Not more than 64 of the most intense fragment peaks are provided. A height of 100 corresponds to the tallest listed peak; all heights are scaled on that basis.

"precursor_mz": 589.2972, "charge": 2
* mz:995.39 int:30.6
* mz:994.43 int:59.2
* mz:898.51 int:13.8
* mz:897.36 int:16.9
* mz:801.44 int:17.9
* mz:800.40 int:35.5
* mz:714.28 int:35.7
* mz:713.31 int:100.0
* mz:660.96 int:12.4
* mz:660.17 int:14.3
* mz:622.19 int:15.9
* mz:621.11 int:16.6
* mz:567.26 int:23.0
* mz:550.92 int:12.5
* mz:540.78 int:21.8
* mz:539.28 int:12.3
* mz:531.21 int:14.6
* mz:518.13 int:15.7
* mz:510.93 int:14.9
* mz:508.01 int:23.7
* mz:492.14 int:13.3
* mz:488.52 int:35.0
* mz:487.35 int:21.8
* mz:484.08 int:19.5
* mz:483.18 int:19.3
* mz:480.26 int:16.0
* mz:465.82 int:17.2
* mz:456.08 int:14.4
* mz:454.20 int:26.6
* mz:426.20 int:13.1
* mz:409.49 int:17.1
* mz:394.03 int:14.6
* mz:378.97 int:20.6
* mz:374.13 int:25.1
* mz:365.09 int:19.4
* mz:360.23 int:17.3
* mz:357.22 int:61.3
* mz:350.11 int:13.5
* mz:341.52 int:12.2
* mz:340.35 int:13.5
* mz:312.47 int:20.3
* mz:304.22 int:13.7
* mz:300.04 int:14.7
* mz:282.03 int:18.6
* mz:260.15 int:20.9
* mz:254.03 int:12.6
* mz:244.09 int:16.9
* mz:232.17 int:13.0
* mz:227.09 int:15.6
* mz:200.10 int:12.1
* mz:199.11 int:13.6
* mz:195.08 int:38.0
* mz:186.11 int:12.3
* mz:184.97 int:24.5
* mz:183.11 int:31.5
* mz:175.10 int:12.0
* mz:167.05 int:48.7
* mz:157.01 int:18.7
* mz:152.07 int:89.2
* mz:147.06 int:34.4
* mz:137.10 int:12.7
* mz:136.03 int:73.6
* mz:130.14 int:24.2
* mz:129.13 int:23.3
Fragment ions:
147.06: y(1) +K
260.15: y(2) +L
374.13: y(3) +N
487.35: y(4) +L
713.31: y(6) +PE
357.22: y(6)^2
800.40: y(7) +S
897.36: y(8) +P
129.13: y(1)-18
183.11: b(2)-98
350.11: a(3)
714.28: y(6) M+1
801.44: y(7) M+1
Top candidate: IS(ph)PSPELNLK - 99%
Mods: phosphorylation on S2 | Intensity explained: 29% | Bond coverage: 7 of 9

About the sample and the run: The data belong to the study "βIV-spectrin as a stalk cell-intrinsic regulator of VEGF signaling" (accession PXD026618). The sample was sourced from Mus musculus. Sample details: material: endothelial cells; extract: phosphopeptide enrichment, TiO2. Spectrometer: Orbitrap Fusion Lumos. MS2 resolution: low (0.5 m/z tolerance).